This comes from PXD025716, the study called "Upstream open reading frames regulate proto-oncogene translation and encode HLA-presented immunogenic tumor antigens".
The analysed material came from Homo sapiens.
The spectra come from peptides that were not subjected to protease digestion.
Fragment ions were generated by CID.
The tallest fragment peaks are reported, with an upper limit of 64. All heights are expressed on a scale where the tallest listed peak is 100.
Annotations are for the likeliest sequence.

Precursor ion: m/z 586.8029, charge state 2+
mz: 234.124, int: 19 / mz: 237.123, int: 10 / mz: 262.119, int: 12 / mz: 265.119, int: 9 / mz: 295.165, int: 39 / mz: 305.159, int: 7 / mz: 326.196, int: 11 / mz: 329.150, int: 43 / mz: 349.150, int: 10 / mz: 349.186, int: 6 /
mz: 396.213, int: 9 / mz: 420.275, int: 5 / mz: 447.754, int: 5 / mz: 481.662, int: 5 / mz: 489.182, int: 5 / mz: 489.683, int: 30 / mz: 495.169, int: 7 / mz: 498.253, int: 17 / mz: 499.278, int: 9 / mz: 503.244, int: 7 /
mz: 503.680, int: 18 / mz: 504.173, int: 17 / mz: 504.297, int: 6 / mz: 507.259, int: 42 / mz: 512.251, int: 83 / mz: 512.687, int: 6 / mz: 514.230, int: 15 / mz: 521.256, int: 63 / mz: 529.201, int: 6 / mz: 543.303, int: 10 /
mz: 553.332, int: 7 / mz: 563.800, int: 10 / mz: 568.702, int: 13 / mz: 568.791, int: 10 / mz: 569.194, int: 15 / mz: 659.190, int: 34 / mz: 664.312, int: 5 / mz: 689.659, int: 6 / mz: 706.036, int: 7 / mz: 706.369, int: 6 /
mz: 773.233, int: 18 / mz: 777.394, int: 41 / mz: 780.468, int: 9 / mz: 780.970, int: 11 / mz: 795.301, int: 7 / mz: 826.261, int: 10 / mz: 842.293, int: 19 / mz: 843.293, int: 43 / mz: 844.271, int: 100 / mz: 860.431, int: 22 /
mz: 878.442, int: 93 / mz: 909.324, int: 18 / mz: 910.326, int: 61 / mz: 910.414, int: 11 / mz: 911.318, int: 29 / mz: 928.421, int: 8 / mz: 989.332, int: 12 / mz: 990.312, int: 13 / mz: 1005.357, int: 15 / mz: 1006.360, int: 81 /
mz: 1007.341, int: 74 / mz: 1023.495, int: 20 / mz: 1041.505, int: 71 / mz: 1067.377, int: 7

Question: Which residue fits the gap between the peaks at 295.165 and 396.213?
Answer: Gap of 101.048 observed, consistent with residue mass 101.048 for threonine (T).

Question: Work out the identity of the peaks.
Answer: 295.165 (y2 +YI), 396.213 (y3 +T), 664.312 (b5), 777.394 (b6 +L), 878.442 (b7 +T), 1041.505 (b8 +Y), 521.256 (b8^2+), 860.431 (b7-H2O), 1023.495 (b8-H2O), 512.251 (b8-H2O^2+)

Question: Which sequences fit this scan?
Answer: YLHSYLTYI, secure